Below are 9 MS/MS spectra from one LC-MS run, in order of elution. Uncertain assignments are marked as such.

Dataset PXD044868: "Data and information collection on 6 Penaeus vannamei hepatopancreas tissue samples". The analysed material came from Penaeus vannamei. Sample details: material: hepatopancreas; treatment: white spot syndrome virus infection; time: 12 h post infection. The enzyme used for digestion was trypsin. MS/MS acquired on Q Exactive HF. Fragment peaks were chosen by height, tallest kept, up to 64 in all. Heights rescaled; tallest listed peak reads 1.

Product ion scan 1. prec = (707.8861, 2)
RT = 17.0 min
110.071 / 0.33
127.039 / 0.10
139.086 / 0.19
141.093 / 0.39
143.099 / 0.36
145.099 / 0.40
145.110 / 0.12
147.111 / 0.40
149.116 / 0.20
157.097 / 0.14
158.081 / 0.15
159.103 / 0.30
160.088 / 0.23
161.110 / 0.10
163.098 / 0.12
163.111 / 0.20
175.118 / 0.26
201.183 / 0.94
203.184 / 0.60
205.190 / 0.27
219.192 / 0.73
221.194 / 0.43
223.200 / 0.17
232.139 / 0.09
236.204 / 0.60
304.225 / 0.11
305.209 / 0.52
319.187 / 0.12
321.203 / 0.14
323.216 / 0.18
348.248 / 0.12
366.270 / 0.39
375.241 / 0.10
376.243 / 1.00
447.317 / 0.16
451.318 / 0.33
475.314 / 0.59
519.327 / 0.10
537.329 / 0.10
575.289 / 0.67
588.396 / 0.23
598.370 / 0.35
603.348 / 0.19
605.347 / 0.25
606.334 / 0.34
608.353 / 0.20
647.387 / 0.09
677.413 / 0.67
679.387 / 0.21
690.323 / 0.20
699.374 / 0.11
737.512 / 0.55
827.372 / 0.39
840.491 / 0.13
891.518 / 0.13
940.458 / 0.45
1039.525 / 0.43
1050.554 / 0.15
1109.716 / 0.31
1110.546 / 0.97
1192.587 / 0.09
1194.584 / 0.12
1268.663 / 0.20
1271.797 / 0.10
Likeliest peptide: (itraq8)-AVIHDNTQGR
Posterior probability: 99%
Precursor mass error: -3.9 ppm
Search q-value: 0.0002
Annotation:
m/z 575.289: y(5)
m/z 475.314: b(2)
m/z 305.209: whole tag
m/z 940.458: y(8)
m/z 1039.525: y(9)
m/z 827.372: y(7)
m/z 110.071: H immonium
m/z 175.118: y(1)
m/z 588.396: b(3)
m/z 447.317: a(2)
m/z 840.491: b(5)
m/z 699.374: parent-17^2
m/z 232.139: y(2)

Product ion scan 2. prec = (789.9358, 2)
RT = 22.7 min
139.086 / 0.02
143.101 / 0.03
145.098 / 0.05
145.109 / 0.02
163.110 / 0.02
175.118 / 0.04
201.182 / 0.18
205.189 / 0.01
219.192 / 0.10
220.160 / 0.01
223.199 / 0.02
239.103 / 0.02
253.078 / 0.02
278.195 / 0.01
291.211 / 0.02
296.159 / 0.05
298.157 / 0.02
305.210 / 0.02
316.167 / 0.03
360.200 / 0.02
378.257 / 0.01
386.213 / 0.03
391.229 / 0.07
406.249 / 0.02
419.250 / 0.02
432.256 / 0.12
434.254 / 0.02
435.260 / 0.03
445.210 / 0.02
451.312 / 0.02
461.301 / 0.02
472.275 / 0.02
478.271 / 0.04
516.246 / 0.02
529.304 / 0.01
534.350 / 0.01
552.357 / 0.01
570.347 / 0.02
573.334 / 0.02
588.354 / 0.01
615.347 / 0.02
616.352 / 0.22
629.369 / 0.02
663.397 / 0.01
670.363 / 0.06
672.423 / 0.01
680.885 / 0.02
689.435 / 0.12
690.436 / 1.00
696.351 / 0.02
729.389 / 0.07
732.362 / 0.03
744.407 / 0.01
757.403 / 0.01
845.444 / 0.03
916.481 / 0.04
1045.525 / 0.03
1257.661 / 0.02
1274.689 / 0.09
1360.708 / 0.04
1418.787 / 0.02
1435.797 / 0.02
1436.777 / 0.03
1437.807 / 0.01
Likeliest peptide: TK(itraq8)EALGGADSGLR
Posterior probability: 85%
Precursor mass error: -6.9 ppm
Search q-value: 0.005
Annotation:
m/z 432.256: y(4)
m/z 175.118: y(1)
m/z 916.481: y(10)
m/z 732.362: y(8)
m/z 1045.525: y(11)
m/z 845.444: y(9)
m/z 305.210: whole tag
m/z 472.275: b(7)-18^2
m/z 663.397: b(3)
m/z 534.350: b(2)

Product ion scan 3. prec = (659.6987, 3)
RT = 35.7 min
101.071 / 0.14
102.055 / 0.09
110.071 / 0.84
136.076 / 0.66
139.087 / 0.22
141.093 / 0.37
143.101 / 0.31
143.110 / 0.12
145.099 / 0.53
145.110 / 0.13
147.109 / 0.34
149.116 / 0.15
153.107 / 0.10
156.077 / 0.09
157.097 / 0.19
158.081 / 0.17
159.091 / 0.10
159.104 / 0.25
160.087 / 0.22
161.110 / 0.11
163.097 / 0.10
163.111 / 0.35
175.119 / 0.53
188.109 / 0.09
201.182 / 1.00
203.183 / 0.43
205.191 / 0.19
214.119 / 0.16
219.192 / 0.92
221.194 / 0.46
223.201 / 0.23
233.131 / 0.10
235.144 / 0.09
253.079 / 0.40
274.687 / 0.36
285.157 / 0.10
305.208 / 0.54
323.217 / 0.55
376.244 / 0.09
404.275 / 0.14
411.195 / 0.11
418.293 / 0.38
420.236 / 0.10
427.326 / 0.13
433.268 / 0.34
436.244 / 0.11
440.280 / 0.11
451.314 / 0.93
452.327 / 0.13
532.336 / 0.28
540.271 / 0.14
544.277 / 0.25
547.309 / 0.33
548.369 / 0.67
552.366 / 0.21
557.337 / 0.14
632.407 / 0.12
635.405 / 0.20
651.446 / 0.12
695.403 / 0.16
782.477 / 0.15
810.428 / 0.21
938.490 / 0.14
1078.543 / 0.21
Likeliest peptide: (itraq8)-QVYDQGTVFSPK(itraq8)
Posterior probability: 99%
Precursor mass error: -4.3 ppm
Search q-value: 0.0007
Annotation:
m/z 451.314: y(1)
m/z 548.369: y(2)
m/z 136.076: Y immonium
m/z 274.687: y(2)^2
m/z 433.268: b(1)
m/z 532.336: b(2)
m/z 810.428: b(4)
m/z 1078.543: b(7)-18
m/z 635.405: y(3)
m/z 695.403: b(3)
m/z 782.477: y(4)
m/z 101.071: Q immonium
m/z 938.490: b(5)

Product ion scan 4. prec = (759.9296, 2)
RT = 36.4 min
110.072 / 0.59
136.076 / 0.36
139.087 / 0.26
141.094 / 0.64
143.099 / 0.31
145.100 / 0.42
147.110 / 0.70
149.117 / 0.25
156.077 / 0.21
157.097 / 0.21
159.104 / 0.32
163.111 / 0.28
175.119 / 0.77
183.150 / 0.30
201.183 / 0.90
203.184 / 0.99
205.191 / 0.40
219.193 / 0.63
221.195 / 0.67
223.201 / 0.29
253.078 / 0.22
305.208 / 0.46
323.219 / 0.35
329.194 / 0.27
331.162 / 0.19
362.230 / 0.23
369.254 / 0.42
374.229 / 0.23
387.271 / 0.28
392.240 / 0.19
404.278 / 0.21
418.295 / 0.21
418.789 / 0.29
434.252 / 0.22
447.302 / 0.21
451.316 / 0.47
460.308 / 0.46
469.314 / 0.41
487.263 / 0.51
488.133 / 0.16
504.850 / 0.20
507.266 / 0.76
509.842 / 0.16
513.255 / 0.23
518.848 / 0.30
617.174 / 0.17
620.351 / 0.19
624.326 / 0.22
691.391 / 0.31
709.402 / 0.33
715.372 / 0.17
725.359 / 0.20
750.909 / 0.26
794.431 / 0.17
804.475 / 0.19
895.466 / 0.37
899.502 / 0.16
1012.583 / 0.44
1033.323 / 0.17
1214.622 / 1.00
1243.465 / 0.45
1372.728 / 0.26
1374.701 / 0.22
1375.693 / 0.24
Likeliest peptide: (itraq8)-SDLAIIDRPNT
Posterior probability: 70%
Annotation:
m/z 507.266: b(2)
m/z 487.263: y(4)
m/z 1012.583: y(9)
m/z 691.391: b(4)
m/z 750.909: parent-18^2
m/z 331.162: y(3)
m/z 392.240: b(1)
m/z 620.351: b(3)
m/z 804.475: b(5)
m/z 715.372: y(6)
m/z 899.502: y(8)

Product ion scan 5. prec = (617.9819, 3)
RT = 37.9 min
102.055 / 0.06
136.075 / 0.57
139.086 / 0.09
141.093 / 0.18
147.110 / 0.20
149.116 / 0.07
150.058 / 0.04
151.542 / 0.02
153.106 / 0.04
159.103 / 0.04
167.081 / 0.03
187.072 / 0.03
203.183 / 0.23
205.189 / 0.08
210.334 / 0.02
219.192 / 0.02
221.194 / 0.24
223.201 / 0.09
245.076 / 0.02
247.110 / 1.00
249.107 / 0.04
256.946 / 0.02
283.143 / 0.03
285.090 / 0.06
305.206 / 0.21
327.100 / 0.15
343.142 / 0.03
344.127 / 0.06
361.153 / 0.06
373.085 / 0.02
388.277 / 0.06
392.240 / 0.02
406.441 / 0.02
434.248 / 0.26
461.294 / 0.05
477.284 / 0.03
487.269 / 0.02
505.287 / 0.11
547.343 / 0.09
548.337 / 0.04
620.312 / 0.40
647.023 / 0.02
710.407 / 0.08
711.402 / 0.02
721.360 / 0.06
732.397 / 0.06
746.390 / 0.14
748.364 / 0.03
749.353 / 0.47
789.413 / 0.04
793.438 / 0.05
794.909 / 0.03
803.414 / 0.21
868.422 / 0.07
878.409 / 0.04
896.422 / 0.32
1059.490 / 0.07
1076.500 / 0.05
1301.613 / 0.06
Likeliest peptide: (itraq8)-EADEFYK(itraq8)NPM
Posterior probability: 99%
Precursor mass error: -5.1 ppm
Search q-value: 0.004
Annotation:
m/z 247.110: y(2)
m/z 136.075: Y immonium
m/z 749.353: b(4)
m/z 620.312: b(3)
m/z 896.422: b(5)
m/z 434.248: b(1)
m/z 803.414: b(8)^2
m/z 746.390: b(7)^2
m/z 505.287: b(2)
m/z 547.343: internal K(itraq8)N
m/z 710.407: internal YK(itraq8)N
m/z 1059.490: b(6)
m/z 868.422: a(5)
m/z 361.153: y(3)
m/z 721.360: a(4)
m/z 102.055: E immonium
m/z 344.127: y(3)-17
m/z 793.438: y(4)
m/z 150.058: y(1)
m/z 878.409: b(5)-18
m/z 343.142: y(3)-18
m/z 794.909: b(8)-17^2
m/z 477.284: a(2)
m/z 487.269: b(2)-18
m/z 245.076: internal DE

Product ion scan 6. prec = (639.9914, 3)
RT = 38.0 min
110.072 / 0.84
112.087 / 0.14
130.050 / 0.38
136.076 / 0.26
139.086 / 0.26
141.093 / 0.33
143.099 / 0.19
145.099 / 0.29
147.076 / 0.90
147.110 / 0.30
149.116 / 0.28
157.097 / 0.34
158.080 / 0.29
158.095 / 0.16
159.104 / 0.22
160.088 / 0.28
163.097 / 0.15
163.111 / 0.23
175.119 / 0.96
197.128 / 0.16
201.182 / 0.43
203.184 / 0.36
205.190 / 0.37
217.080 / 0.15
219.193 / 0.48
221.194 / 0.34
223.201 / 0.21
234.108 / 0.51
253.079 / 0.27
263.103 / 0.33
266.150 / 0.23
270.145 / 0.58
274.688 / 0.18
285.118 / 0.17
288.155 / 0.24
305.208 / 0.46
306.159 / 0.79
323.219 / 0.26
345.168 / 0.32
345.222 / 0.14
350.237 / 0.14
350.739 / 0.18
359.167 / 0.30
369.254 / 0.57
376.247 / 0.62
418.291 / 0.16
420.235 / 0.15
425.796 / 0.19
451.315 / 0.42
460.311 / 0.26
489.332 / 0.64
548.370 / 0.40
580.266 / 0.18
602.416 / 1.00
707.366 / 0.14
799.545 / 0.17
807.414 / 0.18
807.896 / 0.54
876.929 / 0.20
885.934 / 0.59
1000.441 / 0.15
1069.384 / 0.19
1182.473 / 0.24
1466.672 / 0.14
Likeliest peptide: none found

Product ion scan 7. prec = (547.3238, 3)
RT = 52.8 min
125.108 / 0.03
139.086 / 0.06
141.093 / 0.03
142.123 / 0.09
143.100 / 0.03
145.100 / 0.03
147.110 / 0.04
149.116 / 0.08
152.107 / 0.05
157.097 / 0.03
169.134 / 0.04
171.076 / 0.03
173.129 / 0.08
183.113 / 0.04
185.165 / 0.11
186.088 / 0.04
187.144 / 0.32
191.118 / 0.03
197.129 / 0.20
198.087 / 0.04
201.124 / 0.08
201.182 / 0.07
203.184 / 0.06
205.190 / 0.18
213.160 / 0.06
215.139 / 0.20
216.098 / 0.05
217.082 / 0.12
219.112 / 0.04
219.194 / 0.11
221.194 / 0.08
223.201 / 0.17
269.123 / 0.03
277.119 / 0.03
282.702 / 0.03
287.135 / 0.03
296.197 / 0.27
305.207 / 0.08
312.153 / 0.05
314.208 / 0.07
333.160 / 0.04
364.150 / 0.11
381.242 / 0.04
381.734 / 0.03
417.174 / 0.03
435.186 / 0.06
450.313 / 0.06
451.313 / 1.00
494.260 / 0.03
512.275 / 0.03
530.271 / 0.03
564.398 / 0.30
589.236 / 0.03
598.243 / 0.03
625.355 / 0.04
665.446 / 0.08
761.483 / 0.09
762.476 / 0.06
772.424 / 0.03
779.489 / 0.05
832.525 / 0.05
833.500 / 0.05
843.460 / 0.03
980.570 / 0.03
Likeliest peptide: LTVLSEFANTLK(itraq8)
Posterior probability: 99%
Precursor mass error: -0.2 ppm
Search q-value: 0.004
Annotation:
m/z 451.313: y(1)
m/z 187.144: a(2)
m/z 564.398: y(2)
m/z 296.197: b(3)-18
m/z 215.139: b(2)
m/z 197.129: b(2)-18
m/z 217.082: internal SE
m/z 185.165: internal VL-28
m/z 364.150: internal SEF
m/z 761.483: y(4)-18
m/z 201.124: internal TV
m/z 173.129: internal TV-28
m/z 665.446: y(3)
m/z 314.208: b(3)
m/z 213.160: internal VL
m/z 435.186: internal SEFA
m/z 762.476: y(4)-17
m/z 779.489: y(4)
m/z 832.525: y(5)-18
m/z 216.098: internal NT
m/z 833.500: y(5)-17
m/z 625.355: b(6)-18
m/z 183.113: internal TV-18
m/z 219.112: internal FA
m/z 381.242: y(4)-18^2
m/z 198.087: internal NT-18
m/z 186.088: internal AN
m/z 282.702: y(2)^2
m/z 843.460: b(8)-18
m/z 287.135: internal ANT
m/z 381.734: y(4)-17^2
m/z 269.123: internal ANT-18
m/z 980.570: y(6)-17
m/z 277.119: internal EF
m/z 772.424: b(7)-18
m/z 191.118: internal FA-28

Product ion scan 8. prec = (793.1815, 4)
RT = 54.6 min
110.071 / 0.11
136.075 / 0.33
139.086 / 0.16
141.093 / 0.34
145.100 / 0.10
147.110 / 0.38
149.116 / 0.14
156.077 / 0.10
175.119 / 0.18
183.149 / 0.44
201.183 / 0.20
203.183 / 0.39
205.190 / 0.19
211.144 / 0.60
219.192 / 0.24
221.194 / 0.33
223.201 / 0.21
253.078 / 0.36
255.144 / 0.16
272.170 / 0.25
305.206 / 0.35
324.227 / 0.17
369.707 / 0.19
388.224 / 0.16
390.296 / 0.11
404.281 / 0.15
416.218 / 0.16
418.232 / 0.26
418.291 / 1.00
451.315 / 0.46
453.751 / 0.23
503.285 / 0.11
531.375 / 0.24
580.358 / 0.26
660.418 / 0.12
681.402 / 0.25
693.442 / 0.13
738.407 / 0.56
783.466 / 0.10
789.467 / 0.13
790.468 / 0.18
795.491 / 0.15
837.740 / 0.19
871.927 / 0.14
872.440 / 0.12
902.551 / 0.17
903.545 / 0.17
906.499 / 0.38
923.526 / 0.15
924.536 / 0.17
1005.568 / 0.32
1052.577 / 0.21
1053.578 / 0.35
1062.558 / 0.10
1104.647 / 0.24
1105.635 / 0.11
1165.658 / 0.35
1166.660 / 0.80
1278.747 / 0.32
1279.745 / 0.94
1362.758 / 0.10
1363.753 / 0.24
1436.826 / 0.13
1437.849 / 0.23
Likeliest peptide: (itraq8)-VGYNPAVVPIIPISGFN(deam)GDNM(ox)LEK(itraq8)
Posterior probability: 75%
Also possible: (itraq8)-VGYNPAVVPIIPISGFNGDN(deam)M(ox)LEK(itraq8) (prob. 10%)
Annotation for the leading candidate:
m/z 738.407: b(4)
m/z 451.315: y(1)
m/z 906.499: b(6)
m/z 136.075: Y immonium
m/z 1005.568: b(7)
m/z 580.358: y(2)
m/z 1104.647: b(8)
m/z 404.281: b(1)
m/z 871.927: y(13)^2
m/z 693.442: y(3)

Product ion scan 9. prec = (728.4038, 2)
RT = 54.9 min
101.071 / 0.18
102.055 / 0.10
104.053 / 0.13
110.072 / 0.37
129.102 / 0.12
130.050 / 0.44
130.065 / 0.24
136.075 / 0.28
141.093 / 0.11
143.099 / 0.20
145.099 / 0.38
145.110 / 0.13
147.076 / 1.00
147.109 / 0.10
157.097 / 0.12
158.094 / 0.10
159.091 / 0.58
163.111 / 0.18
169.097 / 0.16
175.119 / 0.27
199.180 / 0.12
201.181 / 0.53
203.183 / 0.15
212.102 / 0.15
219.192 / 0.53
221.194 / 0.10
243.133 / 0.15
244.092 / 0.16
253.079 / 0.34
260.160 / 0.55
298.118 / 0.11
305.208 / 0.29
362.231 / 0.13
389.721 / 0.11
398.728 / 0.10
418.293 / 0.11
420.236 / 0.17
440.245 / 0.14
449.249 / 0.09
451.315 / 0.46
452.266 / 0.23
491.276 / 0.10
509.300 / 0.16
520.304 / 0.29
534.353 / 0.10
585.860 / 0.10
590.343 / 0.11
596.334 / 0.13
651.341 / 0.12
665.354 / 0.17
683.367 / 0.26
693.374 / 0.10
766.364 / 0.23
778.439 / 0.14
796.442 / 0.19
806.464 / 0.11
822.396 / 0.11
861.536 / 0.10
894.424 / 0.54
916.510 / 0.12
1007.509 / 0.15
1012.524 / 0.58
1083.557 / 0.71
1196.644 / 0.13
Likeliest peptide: (itraq8)-GFSSITDAILQ
Posterior probability: 99%
Precursor mass error: +0.5 ppm
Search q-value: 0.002
Annotation:
m/z 147.076: y(1)
m/z 1083.557: b(8)
m/z 1012.524: b(7)
m/z 260.160: y(2)
m/z 130.050: y(1)-17
m/z 683.367: b(4)
m/z 796.442: b(5)
m/z 101.071: Q immonium
m/z 665.354: b(4)-18
m/z 509.300: b(2)
m/z 243.133: y(2)-17
m/z 778.439: b(5)-18
m/z 1196.644: b(9)
m/z 596.334: b(3)
m/z 362.231: b(1)